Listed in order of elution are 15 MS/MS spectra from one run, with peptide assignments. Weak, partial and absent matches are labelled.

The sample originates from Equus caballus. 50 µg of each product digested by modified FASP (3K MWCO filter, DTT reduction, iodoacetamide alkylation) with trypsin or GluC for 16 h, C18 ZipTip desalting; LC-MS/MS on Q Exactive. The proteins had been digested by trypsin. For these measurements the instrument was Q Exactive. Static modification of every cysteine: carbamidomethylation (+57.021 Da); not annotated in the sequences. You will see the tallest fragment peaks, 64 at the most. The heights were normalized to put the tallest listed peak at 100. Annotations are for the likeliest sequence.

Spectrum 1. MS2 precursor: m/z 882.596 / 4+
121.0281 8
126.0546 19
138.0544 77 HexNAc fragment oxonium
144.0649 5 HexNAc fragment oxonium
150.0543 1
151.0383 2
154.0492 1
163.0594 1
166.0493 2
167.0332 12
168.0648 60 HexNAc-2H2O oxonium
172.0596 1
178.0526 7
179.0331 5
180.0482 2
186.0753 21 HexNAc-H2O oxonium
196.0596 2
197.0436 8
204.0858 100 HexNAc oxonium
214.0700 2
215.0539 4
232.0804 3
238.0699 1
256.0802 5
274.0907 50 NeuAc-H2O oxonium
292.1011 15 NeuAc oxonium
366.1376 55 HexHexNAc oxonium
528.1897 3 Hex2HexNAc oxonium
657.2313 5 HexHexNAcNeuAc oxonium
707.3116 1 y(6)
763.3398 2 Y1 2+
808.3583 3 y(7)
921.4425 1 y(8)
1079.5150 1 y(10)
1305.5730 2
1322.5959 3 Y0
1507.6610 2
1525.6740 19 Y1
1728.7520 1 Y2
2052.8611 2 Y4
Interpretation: EN(HexNAc4Hex5NeuAc2)GTITTNEMGR
Chance of being right: 0.90
Other contenders: none in contention

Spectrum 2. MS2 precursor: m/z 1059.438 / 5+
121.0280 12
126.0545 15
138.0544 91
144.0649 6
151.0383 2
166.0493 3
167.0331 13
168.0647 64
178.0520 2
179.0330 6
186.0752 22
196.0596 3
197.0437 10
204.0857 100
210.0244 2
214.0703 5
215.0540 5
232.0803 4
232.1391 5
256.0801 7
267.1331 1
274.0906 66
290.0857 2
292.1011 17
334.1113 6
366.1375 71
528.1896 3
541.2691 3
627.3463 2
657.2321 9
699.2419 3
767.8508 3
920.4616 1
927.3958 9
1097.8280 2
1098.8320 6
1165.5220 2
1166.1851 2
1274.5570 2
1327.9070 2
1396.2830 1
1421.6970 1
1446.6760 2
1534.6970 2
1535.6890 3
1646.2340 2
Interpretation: no reliable match

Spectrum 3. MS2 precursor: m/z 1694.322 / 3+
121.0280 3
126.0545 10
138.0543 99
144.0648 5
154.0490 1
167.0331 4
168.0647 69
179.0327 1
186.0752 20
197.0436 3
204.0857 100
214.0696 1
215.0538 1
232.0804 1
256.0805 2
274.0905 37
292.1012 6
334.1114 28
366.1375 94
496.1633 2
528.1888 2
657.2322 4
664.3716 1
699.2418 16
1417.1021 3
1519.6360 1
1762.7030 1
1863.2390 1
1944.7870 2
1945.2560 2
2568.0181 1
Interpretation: unknown

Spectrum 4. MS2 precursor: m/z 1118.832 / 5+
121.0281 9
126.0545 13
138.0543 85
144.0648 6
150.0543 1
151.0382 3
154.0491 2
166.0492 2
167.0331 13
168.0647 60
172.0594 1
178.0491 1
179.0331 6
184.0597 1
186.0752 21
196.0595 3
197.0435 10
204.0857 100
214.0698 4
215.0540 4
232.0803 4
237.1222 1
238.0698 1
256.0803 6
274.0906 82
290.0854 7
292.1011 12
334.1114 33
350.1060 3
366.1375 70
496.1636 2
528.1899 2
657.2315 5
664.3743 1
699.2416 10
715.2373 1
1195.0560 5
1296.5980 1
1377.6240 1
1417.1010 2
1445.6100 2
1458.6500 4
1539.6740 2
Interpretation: no peptide assigned

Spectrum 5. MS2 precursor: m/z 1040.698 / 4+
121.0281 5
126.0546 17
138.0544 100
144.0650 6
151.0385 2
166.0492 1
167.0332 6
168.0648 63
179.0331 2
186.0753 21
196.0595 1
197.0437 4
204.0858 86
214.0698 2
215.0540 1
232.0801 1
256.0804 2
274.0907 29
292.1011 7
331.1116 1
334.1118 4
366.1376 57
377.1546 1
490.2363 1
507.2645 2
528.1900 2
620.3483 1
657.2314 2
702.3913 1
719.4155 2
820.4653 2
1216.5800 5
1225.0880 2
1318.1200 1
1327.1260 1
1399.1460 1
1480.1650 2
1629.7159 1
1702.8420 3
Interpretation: none found

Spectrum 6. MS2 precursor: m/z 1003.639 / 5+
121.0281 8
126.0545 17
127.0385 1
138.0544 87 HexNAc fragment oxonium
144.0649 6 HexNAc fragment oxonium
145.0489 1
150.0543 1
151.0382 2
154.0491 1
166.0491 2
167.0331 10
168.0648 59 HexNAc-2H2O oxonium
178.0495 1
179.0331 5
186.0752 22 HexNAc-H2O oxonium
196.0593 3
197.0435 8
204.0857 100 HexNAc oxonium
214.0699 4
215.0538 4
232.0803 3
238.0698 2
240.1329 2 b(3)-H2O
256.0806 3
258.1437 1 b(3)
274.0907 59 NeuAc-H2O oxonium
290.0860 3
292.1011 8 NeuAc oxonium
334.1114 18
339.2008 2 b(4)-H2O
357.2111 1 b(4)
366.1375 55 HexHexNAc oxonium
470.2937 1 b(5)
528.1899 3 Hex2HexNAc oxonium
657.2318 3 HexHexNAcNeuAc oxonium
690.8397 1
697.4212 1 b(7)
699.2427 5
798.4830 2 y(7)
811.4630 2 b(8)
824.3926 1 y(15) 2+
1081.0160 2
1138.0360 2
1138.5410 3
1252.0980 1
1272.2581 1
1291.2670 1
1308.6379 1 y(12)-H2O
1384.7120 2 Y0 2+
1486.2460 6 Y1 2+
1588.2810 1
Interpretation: VASVININPNVTGYSGSCHPQTALLR carrying about 2246 Da of N-glycan of unsettled composition
Chance of being right: 0.90
Other contenders: none in contention

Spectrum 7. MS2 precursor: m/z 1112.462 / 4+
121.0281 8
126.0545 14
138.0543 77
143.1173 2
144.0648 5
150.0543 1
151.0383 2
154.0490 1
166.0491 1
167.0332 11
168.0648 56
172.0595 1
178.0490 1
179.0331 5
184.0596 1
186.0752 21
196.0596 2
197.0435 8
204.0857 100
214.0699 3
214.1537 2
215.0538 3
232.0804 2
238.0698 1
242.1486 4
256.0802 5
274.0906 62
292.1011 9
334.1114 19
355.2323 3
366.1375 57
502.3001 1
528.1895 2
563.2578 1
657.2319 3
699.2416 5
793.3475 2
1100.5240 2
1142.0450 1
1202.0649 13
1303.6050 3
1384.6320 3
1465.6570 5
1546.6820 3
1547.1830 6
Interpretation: unassigned

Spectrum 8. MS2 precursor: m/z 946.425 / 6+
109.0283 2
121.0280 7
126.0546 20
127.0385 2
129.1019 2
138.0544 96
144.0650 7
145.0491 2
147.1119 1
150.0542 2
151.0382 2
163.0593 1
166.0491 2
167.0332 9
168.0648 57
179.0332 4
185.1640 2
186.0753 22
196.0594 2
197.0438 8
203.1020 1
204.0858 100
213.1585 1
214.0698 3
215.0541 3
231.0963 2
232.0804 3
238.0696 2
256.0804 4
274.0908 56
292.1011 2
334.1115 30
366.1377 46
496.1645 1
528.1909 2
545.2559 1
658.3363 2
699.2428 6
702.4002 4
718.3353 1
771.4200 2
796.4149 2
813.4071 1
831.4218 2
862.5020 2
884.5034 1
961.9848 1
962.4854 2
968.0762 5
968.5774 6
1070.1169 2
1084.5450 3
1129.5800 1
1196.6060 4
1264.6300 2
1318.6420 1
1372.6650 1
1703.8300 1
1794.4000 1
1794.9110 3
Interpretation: unknown

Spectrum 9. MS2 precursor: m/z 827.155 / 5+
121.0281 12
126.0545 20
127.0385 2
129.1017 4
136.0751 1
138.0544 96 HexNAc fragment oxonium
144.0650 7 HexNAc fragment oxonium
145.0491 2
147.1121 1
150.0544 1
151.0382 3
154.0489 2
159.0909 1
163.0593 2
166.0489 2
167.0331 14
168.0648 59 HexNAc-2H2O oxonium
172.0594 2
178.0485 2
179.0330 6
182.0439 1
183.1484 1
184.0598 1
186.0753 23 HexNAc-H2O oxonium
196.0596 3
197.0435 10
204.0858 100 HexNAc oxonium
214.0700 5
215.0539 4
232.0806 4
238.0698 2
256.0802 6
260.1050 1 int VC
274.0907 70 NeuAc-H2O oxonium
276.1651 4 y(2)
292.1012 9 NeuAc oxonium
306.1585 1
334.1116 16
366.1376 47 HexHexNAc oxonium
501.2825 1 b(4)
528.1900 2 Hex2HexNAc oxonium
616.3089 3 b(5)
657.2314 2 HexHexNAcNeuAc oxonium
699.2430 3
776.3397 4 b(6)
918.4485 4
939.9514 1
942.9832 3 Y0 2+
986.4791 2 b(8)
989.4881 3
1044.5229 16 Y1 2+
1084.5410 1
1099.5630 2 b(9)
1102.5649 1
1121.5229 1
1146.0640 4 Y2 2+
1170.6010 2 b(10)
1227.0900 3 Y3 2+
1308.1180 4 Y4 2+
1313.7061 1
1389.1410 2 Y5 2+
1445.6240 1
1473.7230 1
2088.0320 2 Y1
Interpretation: KVCLDCPLLAPLN(HexNAc5Hex4NeuAc2)DTR picked at isotope +1
Chance of being right: 0.90
Other contenders: none in contention

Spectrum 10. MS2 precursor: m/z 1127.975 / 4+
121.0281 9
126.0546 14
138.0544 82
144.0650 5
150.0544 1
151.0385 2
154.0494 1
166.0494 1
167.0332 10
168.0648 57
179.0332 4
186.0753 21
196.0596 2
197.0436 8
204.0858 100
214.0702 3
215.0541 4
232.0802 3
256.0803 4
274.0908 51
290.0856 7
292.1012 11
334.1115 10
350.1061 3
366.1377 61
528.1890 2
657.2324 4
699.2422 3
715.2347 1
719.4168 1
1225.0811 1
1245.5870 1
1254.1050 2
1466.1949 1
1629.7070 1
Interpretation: no peptide assigned

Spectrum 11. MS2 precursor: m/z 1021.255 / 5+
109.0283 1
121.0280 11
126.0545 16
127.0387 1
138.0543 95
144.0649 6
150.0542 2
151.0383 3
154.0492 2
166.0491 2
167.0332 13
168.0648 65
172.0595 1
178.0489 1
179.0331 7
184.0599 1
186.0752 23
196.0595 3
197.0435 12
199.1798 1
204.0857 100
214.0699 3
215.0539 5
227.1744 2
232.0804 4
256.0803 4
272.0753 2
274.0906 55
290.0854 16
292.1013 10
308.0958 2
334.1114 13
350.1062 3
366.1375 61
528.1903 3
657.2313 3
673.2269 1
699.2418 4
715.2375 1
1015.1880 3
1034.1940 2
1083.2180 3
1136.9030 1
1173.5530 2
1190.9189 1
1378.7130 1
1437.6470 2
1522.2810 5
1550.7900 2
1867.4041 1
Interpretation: none found

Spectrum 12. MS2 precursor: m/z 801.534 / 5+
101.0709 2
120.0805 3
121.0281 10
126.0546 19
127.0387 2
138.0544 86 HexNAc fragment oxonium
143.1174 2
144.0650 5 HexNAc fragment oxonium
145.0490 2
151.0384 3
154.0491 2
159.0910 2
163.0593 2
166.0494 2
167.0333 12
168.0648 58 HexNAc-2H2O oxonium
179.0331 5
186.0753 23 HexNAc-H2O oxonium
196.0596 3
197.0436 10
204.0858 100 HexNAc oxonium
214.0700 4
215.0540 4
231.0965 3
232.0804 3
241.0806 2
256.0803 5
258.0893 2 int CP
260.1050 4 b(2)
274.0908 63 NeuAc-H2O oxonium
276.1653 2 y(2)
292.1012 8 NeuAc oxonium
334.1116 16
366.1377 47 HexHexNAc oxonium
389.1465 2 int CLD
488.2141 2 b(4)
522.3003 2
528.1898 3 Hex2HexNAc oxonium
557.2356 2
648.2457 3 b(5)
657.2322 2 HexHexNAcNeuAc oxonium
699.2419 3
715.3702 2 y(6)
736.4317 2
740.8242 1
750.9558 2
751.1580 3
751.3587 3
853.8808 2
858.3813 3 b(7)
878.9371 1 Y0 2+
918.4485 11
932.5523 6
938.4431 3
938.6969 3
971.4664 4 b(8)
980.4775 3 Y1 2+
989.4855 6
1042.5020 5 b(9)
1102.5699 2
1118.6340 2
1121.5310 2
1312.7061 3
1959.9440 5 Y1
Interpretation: VCLDCPLLAPLNDTR plus an N-glycan near 2246 Da; its composition is open, taking the precursor as the M+1 isotope peak
Chance of being right: 0.90
Other contenders: none in contention

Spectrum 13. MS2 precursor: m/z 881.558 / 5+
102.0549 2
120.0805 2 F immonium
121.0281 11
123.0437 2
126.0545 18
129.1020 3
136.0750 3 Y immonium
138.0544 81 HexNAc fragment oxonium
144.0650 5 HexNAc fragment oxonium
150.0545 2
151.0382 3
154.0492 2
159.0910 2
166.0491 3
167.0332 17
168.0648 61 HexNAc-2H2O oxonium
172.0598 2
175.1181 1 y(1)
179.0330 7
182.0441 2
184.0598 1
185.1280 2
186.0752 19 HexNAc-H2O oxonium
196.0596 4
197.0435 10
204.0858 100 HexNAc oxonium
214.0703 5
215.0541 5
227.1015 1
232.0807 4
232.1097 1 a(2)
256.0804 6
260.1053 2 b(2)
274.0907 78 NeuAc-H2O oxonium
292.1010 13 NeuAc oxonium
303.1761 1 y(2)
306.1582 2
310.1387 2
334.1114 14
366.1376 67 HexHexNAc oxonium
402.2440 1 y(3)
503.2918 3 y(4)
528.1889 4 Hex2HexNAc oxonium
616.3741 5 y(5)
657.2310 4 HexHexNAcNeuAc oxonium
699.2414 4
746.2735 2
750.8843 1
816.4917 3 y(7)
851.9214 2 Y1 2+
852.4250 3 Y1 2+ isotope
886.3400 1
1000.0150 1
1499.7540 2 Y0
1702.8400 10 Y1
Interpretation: CVYNFSILTVQR, glycosylated (about 2902 Da of glycan, composition uncertain), taking the precursor as the M+2 isotope peak
Chance of being right: 0.90
Other contenders: none in contention

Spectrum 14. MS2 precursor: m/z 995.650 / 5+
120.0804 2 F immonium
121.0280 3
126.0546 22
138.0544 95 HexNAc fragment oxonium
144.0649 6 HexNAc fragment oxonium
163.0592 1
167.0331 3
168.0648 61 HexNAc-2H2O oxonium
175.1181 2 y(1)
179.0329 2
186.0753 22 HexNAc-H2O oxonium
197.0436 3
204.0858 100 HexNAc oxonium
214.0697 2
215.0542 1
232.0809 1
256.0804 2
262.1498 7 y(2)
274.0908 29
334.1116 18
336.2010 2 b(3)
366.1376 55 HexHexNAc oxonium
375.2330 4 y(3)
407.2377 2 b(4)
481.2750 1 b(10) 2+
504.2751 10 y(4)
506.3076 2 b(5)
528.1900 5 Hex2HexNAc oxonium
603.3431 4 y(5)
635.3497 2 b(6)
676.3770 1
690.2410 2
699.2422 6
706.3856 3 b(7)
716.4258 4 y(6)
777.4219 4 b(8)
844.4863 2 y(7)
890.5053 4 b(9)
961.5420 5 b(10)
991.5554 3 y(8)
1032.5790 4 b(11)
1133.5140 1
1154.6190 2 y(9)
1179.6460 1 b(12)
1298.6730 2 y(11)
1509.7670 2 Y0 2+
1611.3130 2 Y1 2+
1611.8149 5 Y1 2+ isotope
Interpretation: VVHAVEAALAAFNAQNNGSYFQLVEISR plus an N-glycan near 1956 Da; its composition is open
Chance of being right: 0.90
Other contenders: none in contention

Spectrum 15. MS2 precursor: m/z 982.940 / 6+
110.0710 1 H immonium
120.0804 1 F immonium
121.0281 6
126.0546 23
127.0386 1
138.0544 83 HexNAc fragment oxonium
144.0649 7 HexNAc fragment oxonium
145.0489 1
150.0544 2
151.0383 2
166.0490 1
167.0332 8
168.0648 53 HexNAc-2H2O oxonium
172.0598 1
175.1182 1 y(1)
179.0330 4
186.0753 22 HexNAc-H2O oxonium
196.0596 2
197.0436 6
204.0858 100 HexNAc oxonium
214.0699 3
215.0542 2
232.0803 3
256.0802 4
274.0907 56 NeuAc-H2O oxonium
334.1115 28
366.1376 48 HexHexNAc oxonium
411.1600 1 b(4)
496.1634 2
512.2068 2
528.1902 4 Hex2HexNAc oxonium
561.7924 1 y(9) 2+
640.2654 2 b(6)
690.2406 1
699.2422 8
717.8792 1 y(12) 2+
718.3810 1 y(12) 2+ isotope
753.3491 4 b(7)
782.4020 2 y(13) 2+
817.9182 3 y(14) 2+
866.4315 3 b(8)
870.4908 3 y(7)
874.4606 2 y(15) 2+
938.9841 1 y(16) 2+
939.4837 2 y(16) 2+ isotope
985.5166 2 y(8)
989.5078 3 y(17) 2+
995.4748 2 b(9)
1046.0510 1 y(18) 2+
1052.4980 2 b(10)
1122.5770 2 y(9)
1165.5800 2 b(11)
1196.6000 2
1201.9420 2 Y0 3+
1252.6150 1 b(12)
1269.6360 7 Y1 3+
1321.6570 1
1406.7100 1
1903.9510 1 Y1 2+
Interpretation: GDTHTQILEGLSFNLTELAEAQIHDGFQHLLR, glycosylated (about 2288 Da of glycan, composition uncertain), taking the precursor as the M+1 isotope peak
Chance of being right: 0.90
Other contenders: none in contention